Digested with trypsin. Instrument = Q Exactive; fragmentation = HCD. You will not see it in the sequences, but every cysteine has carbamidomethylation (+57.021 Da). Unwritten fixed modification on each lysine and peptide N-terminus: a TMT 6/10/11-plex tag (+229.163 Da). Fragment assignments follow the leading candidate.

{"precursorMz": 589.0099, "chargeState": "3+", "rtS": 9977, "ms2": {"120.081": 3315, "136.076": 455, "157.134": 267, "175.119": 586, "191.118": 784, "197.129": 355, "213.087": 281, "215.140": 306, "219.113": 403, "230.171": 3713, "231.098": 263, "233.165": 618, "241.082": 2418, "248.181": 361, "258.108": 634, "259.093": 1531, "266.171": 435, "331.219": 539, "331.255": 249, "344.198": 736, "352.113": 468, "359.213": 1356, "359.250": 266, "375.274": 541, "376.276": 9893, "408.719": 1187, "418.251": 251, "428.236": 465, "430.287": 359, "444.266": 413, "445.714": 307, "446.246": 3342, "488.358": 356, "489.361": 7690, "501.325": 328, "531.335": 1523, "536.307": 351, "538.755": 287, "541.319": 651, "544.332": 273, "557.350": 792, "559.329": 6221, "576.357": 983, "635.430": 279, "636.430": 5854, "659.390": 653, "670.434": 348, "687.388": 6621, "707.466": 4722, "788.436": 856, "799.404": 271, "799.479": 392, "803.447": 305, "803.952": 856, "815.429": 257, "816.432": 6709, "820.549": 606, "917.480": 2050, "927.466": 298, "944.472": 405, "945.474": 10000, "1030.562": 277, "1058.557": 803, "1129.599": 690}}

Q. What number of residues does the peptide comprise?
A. 11 residues in total.

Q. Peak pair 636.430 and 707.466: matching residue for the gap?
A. Measured gap 71.036 versus residue mass 71.037: a match to alanine (A).

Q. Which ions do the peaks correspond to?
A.
376.276 → y_1
489.361 → y_2
636.430 → y_3
707.466 → y_4
820.549 → y_5
359.213 → b_1
446.246 → b_2
559.329 → b_3
687.388 → b_4
816.432 → b_5
945.474 → b_6
1058.557 → b_7
1129.599 → b_8
359.250 → y_1-NH3
428.236 → b_2-H2O
541.319 → b_3-H2O
799.404 → b_5-NH3
927.466 → b_6-H2O
331.219 → a_1
418.251 → a_2
531.335 → a_3
659.390 → a_4
788.436 → a_5
917.480 → a_6
1030.562 → a_7
191.118 → internal AF-CO
219.113 → internal AF
231.098 → internal EE-CO
241.082 → internal EE-H2O
258.108 → internal QE
259.093 → internal EE
120.081 → imm(F)
230.171 → whole tag

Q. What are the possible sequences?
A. ESLQEEIAFLK
Confidence: 99%

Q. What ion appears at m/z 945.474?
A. Peak m/z 945.474 -> b_6: the first 6 residues (ESLQEE), charge 1+.

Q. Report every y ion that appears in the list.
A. y1, y2, y3, y4 and y5.